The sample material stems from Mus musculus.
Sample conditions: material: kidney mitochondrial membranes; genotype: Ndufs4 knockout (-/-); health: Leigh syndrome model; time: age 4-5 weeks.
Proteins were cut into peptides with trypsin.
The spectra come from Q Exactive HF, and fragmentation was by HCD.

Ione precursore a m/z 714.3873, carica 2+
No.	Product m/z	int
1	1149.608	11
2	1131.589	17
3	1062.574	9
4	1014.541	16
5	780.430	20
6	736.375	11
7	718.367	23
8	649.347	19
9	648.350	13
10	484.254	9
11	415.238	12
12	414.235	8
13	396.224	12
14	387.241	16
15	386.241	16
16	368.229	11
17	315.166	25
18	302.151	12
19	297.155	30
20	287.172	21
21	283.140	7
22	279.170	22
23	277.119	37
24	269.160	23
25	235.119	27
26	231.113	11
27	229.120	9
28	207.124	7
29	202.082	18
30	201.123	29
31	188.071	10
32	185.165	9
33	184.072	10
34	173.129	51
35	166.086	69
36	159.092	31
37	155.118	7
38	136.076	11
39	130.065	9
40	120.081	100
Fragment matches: 166.09 is y1+, 279.17 is y2+, 780.43 is y7+, 1014.54 is y9+, 202.08 is b3+, 315.17 is b4+, 414.24 is b5+, 648.35 is b7+, 1062.57 is b11+, 1149.61 is b12+, 184.07 is b3-H2O+, 297.16 is b4-H2O+, 396.22 is b5-H2O+, 1131.59 is b12-H2O+, 287.17 is a4+, 386.24 is a5+, 173.13 is SL-CO internal, 201.12 is SL internal, 207.12 is PH-CO internal, 235.12 is PH internal, 302.15 is PFG internal, 649.35 is PHPFGI internal, 120.08 is imm. F
Leading candidate: GGSLVPHPFGISLF, near certain, 99%
Species: Mus musculus
Specificity: one end was not made by the enzyme